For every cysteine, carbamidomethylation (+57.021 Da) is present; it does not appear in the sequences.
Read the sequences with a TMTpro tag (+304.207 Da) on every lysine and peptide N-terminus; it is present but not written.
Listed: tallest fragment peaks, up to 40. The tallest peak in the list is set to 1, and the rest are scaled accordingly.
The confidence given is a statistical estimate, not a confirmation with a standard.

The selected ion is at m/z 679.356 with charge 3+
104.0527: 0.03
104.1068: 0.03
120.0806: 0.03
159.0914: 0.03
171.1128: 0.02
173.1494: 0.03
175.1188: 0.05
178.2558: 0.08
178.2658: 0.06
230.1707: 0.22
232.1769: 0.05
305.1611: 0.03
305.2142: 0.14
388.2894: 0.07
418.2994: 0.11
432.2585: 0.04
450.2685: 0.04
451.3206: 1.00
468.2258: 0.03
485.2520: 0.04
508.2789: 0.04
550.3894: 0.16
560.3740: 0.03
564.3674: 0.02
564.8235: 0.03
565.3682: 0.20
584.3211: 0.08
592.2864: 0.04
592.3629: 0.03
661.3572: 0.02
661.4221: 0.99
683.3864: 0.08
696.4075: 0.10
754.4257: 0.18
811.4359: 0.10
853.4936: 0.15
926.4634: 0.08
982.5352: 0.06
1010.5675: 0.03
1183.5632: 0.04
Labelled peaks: 565.37 b2, 754.43 y6, 853.49 y7, 305.21 cleaved tag, 418.30 b1, 811.44 b4, 696.41 b3, 683.39 y5, 584.32 y4, 926.46 b5, 982.54 y8, 175.12 y1, 1183.56 b7, 485.25 y3, 104.05 immonium M, 305.16 y2-NH3, 468.23 y3-NH3, 120.08 immonium F
Assignment: LFMDDQEVAVVYFR (99%)
Modified residues: only the fixed ones | Share of listed intensity explained: 33%

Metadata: This sample is of Mus musculus origin. Recorded for this sample: material: heart. The digesting enzyme was trypsin. Instrument and fragmentation method: Orbitrap Fusion Lumos, HCD.